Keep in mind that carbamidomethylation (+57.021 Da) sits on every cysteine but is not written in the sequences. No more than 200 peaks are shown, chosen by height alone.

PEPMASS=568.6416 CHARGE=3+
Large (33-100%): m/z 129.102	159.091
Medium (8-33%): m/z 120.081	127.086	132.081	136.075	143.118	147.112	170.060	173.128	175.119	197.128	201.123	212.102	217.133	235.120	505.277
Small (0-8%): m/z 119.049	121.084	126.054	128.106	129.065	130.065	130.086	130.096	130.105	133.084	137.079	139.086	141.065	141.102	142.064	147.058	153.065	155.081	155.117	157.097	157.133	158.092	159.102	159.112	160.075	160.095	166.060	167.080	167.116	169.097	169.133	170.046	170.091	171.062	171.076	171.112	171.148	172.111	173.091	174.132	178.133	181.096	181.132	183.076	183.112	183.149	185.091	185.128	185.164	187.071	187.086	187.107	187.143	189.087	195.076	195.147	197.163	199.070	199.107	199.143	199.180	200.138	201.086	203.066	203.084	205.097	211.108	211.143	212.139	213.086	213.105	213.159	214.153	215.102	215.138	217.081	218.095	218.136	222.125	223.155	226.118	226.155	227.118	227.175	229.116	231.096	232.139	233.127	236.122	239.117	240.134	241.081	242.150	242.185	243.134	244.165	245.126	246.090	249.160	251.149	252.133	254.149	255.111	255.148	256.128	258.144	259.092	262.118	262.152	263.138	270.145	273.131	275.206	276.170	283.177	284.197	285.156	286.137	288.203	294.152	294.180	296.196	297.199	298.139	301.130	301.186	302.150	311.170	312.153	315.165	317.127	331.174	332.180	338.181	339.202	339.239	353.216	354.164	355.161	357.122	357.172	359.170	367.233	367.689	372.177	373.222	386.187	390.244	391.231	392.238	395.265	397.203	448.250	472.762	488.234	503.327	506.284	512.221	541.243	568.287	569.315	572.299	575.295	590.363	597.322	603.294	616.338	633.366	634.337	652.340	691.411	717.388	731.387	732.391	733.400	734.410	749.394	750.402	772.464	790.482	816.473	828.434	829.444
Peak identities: no ion series assigned
Candidate peptides: no peptide assigned
Neutral mass: 1702.903 Da

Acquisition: Digestion of the proteins employed trypsin. The fragments were produced by HCD.